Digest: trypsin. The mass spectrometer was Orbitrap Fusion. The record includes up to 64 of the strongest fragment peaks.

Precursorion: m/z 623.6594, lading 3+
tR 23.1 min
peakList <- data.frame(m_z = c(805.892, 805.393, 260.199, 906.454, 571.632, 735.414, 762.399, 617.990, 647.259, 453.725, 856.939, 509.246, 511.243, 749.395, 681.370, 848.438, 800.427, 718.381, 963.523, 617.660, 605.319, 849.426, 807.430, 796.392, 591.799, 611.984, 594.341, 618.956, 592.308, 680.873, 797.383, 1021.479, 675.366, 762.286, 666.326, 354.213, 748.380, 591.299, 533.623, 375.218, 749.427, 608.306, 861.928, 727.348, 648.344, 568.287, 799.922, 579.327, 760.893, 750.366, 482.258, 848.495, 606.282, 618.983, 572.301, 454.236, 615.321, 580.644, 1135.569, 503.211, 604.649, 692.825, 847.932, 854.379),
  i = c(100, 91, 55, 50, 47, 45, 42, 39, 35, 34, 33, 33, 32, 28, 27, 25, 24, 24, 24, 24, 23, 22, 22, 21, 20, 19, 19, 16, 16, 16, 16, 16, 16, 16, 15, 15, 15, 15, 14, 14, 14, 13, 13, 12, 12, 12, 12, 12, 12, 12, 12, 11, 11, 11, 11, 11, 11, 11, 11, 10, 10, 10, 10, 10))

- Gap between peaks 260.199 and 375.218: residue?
  The interval measures 115.019 and matches aspartate (D), residue mass 115.027.

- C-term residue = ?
  Lysine, i.e. K.

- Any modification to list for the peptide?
  No modification to report.

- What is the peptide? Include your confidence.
  GVNTHLILDGSSGKDDIK, probability 99%

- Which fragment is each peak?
  y2 = 260.199, y3 = 375.218, y9^2 = 453.725, b9^2 = 482.258, b5 = 509.246, y10^2 = 511.243, y16^3 = 571.632, y17^3 = 604.649, y12-H2O^2 = 615.321, parent-H2O^3 = 617.660, parent-NH3^3 = 617.990, y6 = 675.366, y13^2 = 680.873, b14-H2O^2 = 681.370, b7-NH3 = 718.381, b7 = 735.414, y14^2 = 749.395, y7 = 762.399, b16-H2O^2 = 796.392, y15^2 = 799.922, b16^2 = 805.393, b16^2 13C = 805.892, y16-H2O^2 = 847.932, y16-NH3^2 = 848.438, b8 = 848.495, y8 = 849.426, y16^2 = 856.939, b17^2 = 861.928, y9 = 906.454, b9 = 963.523, y10 = 1021.479